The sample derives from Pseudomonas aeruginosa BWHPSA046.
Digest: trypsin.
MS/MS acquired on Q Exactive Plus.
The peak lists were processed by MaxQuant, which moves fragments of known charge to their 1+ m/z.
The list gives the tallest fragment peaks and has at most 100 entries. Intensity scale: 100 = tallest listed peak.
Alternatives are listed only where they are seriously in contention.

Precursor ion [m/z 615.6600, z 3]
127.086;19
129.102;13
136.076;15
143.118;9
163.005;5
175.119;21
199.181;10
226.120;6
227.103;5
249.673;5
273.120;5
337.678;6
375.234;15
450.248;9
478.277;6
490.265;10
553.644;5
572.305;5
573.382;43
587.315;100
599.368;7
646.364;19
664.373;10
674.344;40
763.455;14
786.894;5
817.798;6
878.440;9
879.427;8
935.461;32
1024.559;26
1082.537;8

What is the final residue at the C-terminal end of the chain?
Arginine [R].

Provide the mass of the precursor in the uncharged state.
(m/z − 1.00728) × 3 = 1843.958 Da.

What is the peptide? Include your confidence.
IGAVHSVVFGGFSPDSLR [near certain, 99%]

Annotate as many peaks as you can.
143.118: a2
175.119: y1
337.678: y6 2+
375.234: y3
478.277: b5
490.265: y4
587.315: y5
646.364: b7-H2O
664.373: b7
674.344: y6
763.455: b8
878.440: y8
935.461: y9
1024.559: b11
1082.537: y10

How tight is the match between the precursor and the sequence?
The theoretical m/z is 615.6600, which gives an error of 0.0 ppm.